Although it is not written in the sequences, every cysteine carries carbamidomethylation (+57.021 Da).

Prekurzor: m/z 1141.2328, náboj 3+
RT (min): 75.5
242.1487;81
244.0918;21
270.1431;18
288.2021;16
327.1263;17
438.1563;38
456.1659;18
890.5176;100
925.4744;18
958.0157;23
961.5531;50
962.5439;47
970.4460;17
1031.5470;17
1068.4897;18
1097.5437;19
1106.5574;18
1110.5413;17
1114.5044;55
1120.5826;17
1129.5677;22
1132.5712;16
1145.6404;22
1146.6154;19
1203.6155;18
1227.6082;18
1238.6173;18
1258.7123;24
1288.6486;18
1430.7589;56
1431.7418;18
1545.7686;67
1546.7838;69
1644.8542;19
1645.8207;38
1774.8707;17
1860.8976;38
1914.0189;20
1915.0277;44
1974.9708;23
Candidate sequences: {"LQTTENCVAFGQVLSEVDGDLNESEQGLLKK": "90%"}
Modified residues: only the fixed ones
Chemical formula: C145H237N39O54S
Cleavages seen: 8 of 30
Protein match: Phosphatase PP2A regulatory subunit A/Splicing factor 3B subunit 1-like HEAT repeat domain-containing protein (PHATRDRAFT_30334, B7GAI2)
Taxon: Phaeodactylum tricornutum
Precursor neutral mass: 3420.677 Da
Order not fixed by the main ion series: L1-Q2, T3-V8, A9-F10, G11-L14, S15-E16, G19-D20, L21-K31
Peak annotations: 242.15 is b2 | 1546.78 is y14 isotope | 1545.77 is y14 | 1430.76 is y13 | 1860.90 is y17 | 1645.82 is y30-H2O(2+) | 1258.71 is y11 | 1129.57 is y21(2+) | 1644.85 is y15 | 1238.62 is y23(2+) | 1120.58 is y21-H2O(2+)

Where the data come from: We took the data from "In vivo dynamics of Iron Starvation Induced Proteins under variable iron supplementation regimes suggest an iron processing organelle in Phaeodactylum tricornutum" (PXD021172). Species sampled: Phaeodactylum tricornutum. Sample conditions: material: cells. enzyme=trypsin. Instrument used: Q Exactive Plus.